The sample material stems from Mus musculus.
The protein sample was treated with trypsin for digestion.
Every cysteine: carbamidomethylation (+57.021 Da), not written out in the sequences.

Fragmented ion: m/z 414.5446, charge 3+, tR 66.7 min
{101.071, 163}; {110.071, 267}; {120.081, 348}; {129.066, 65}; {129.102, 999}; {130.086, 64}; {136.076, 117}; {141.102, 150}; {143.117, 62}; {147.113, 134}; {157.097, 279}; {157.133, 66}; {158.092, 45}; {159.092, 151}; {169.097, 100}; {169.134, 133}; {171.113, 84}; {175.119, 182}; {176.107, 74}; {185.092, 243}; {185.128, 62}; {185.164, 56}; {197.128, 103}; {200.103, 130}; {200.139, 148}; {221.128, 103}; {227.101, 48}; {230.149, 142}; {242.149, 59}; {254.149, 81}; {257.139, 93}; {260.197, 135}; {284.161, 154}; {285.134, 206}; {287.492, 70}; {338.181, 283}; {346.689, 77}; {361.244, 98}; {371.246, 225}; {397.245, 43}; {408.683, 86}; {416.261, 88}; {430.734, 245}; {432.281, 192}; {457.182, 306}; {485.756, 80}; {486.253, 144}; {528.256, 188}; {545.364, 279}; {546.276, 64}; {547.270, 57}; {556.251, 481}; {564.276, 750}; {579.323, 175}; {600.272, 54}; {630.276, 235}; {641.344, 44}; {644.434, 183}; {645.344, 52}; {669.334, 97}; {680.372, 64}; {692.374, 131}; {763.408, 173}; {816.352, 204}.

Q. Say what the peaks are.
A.
175.119	y1 +R
630.276	y5
816.352	y6 +W
408.683	y6^2
171.113	b2 +LG
242.149	b3 +A
158.092	y1-17
556.251	y10-17^2
143.117	a2
110.071	immonium H
159.092	immonium W

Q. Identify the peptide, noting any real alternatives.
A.
1. LGAALWGHTCR | very high, 99%
Likely interfering peptide: HFGDVLQPAKPEYR [z=4] - b2 285.134, y2 338.181, b4 457.182, y4 564.276, b6 669.334, y5 692.374, y6 763.408